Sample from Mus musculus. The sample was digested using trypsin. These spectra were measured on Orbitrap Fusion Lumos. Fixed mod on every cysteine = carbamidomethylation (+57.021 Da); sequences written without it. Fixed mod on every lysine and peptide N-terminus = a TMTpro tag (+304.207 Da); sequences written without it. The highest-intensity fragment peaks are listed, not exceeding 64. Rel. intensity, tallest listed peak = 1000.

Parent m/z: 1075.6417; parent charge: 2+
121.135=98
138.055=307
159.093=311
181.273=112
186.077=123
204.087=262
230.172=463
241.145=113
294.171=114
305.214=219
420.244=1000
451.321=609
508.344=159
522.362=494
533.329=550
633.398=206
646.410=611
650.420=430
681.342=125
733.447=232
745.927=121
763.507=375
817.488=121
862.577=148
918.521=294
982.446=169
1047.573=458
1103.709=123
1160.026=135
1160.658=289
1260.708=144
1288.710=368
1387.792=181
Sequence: DIISGQELQVLQAK
Certainty: confident
PTMs: only the fixed ones
Molecular formula: C83[13C]14H166N20[15N]4O29
Error: +3.9 ppm
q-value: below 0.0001
Protein's organism: Mus musculus
Observed mass: 2149.269 Da
Residues whose order the peaks leave open: G5-Q6
Ions assigned:
m/z 305.21: tag ion
m/z 420.24: b1+
m/z 451.32: y1+
m/z 522.36: y2+
m/z 533.33: b2+
m/z 633.40: y3-NH3+
m/z 646.41: b3+
m/z 650.42: y3+
m/z 733.45: b4+
m/z 763.51: y4+
m/z 862.58: y5+
m/z 918.52: b6+
m/z 1047.57: b7+
m/z 1103.71: y7+
m/z 1160.66: b8+
m/z 1288.71: b9+
m/z 1387.79: b10+